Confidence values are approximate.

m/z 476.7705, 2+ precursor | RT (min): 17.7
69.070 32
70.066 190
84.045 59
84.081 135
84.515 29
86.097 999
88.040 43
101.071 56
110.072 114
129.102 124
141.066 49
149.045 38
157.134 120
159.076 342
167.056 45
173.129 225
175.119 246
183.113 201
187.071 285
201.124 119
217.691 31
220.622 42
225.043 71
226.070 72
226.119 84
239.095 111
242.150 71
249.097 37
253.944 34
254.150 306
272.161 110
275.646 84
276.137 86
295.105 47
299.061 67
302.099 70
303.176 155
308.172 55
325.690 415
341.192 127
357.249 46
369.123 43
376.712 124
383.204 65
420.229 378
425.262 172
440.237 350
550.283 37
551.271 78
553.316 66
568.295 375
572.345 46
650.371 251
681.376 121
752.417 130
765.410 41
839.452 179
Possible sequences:
1. SLAAGIHGAR: fair, 70%
2. LSAAGIHGAR: speculative, 30%
Marked peaks (top candidate):
69.070 32 ?
70.066 190 ?
84.045 59 ?
84.081 135 ?
84.515 29 ?
86.097 999 L/I immonium
88.040 43 ?
101.071 56 ?
110.072 114 H immonium
129.102 124 ?
141.066 49 ?
149.045 38 ?
157.134 120 ?
159.076 342 ?
167.056 45 ?
173.129 225 a2
175.119 246 y1
183.113 201 b2-H2O
187.071 285 ?
201.124 119 b2
217.691 31 ?
220.622 42 ?
225.043 71 ?
226.070 72 ?
226.119 84 ?
239.095 111 ?
242.150 71 int AGI
249.097 37 ?
253.944 34 ?
254.150 306 b3-H2O
272.161 110 b3
275.646 84 ?
276.137 86 ?
295.105 47 ?
299.061 67 ?
302.099 70 ?
303.176 155 y3
308.172 55 int GIH
325.690 415 b7++
341.192 127 y7++
357.249 46 ?
369.123 43 ?
376.712 124 y8++
383.204 65 ?
420.229 378 ?
425.262 172 ?
440.237 350 y4
550.283 37 ?
551.271 78 ?
553.316 66 y5
568.295 375 ?
572.345 46 ?
650.371 251 b7
681.376 121 y7
752.417 130 y8
765.410 41 ?
839.452 179 ?

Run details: The origin of the sample is Streptomyces peucetius subsp. caesius. The digest was prepared with trypsin. The spectra come from Q Exactive HF, and fragmentation was by HCD.